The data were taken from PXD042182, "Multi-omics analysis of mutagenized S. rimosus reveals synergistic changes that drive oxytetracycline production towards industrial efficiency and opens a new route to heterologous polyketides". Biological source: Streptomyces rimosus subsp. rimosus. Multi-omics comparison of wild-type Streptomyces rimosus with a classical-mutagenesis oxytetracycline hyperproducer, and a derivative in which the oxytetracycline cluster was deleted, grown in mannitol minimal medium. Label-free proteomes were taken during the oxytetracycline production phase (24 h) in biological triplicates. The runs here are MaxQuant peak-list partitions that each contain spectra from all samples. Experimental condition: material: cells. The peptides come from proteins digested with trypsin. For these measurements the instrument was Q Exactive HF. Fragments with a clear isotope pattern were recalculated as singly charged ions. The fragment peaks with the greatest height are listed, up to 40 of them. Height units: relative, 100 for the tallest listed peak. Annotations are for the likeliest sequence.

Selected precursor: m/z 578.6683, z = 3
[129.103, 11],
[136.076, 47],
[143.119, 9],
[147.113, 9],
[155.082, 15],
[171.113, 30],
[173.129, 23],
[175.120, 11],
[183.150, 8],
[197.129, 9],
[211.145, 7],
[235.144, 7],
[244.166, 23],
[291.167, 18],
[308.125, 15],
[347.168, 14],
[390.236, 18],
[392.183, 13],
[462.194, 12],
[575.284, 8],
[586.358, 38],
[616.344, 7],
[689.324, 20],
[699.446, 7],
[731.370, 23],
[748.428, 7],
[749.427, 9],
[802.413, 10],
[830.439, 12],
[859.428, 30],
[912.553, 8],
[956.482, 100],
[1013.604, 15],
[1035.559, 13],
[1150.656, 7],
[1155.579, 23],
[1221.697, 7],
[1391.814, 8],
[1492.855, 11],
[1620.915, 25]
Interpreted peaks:
147.113: y1 +K
291.167: y3 +GS
390.236: y4 +V
586.358: y6 +PV
699.446: y7 +L
912.553: y9 +NV
1013.604: y10 +T
1150.656: y11 +H
1221.697: y12 +A
1391.814: y14 +GL
1492.855: y15 +T
1620.915: y17 +GA
171.113: b2 +LG
1035.559: b11
129.103: y1-H2O
143.119: a2
Likeliest peptide: LGATGLAHTNVLPVVGSK
Reliability: 99%
Modifications: none
Formula: C77H132N22O23
Theoretical neutral mass: 1732.9836 Da
Share of listed intensity explained: 34%
Bonds covered: 13 of 17
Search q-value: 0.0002
Protein match: LL-diaminopimelate aminotransferase (dapL2, A0ABY3Z430)
Protein positions: 102-119
Species: Streptomyces rimosus
Order not shown by the fragments: G5-L6, N10-V11, P13-V14, G16-S17